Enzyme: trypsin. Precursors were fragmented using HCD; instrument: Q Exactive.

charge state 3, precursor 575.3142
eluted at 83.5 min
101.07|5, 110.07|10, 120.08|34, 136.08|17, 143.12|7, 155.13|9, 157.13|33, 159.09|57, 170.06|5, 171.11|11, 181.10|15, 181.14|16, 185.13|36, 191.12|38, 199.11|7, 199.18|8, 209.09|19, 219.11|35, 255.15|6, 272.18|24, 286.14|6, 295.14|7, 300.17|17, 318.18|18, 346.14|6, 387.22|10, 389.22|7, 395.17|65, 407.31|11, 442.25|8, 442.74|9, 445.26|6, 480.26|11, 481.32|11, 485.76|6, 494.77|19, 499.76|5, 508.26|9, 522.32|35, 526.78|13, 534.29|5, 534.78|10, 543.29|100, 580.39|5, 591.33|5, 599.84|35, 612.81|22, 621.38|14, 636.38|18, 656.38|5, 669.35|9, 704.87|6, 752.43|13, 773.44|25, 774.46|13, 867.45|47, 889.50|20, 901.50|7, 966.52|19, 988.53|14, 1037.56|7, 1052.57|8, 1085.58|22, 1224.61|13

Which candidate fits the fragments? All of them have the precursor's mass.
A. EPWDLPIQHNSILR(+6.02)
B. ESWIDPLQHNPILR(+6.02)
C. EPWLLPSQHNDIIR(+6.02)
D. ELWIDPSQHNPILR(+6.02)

Option C: EPWLLPSQHNDIIR(+6.02). How many b and y ions does each candidate match? 3 for A, 2 for B, 12 for C and 2 for D.

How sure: confident, 99%
Interpreted peaks: 181.14 [y1]; 407.31 [y3]; 636.38 [y5]; 773.44 [y6]; 387.22 [y6++]; 901.50 [y7]; 988.53 [y8]; 494.77 [y8++]; 1085.58 [y9]; 543.29 [y9++]; 599.84 [y10++]; 656.38 [y11++]; 442.25 [y7-H2O++]; 442.74 [y7-NH3++]; 485.76 [y8-H2O++]; 534.29 [y9-H2O++]; 534.78 [y9-NH3++]; 209.09 [b2-H2O]; 395.17 [b3-H2O]; 508.26 [b4-H2O]; 199.11 [a2]; 272.18 [WL-CO internal]; 300.17 [WL internal]; 101.07 [immonium Q]; 110.07 [immonium H]; 159.09 [immonium W]